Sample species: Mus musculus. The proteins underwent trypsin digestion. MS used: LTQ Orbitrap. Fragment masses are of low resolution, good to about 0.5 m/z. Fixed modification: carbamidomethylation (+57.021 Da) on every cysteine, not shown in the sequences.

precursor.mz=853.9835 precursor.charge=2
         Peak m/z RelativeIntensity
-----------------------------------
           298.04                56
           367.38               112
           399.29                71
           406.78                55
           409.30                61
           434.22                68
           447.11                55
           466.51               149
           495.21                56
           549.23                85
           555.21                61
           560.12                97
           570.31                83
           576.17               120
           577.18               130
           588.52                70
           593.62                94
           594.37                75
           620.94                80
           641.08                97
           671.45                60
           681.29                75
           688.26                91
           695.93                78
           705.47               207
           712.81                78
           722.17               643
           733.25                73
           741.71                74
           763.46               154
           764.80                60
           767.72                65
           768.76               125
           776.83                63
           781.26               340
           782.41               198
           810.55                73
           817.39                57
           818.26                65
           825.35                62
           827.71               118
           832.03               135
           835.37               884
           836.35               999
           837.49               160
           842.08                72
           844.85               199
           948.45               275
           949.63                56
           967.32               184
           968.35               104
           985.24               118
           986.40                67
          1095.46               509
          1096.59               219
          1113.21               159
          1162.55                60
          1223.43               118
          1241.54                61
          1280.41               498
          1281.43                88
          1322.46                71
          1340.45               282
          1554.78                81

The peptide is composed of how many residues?
It contains 16 residues.

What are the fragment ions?
y5 (594.37) | y6 (722.17) | y7 (835.37) | y8 (948.45) | y9 (1095.46) | y11 (1280.41) | y11 2+ (641.08) | y13 2+ (733.25) | y14 2+ (776.83) | y15 2+ (825.35) | b10 (985.24) | b11 (1113.21) | b12 (1241.54) | b13 (1340.45) | b15 (1554.78) | y5-H2O (576.17) | y5-NH3 (577.18) | y7-H2O (817.39) | y7-NH3 (818.26) | y14-H2O 2+ (767.72) | b10-H2O (967.32) | b13-H2O (1322.46) | y10 or b12-H2O (1223.43) | prec-H2O 2+ (844.85) | y8 M+1 (949.63) | b10 M+1 (986.40) | y9 M+1 (1096.59) | y11 M+1 (1281.43)

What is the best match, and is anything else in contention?
  GPSGQGQFLIQQVTLK[Label:13C(6)] (99%)

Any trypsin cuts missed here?
None were missed.

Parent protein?
Mannosyl-oligosaccharide glucosidase (Mogs, Q80UM7), residues 309 to 324.

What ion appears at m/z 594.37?
m/z 594.37 is identified as y5, representing the last 5 residues (QVTLK), charge 1+.